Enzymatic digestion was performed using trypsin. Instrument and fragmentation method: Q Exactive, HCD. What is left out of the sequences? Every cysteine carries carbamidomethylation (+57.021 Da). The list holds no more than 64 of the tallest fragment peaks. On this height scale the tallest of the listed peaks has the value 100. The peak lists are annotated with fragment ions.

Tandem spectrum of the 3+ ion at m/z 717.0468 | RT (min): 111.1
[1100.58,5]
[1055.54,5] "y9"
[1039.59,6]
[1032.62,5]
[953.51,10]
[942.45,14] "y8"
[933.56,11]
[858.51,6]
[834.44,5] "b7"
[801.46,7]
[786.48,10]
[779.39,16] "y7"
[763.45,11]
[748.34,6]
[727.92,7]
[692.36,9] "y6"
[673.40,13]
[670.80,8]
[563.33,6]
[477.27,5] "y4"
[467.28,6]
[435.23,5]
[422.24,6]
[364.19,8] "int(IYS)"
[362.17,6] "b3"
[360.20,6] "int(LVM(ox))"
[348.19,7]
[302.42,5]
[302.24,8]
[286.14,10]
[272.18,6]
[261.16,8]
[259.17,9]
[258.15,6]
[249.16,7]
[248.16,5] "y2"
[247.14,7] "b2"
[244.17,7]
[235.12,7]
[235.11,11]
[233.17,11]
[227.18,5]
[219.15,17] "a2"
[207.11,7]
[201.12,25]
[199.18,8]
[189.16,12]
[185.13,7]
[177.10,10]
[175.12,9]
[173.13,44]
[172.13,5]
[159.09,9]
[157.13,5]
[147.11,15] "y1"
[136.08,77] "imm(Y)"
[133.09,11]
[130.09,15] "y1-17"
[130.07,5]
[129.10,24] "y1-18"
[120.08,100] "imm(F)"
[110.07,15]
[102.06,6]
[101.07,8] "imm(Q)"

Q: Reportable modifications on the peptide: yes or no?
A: Yes, specifically oxidation on M6.

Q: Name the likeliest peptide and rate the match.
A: VFDLVM(ox)LFIIYSTNTQTK
Certainty: 99%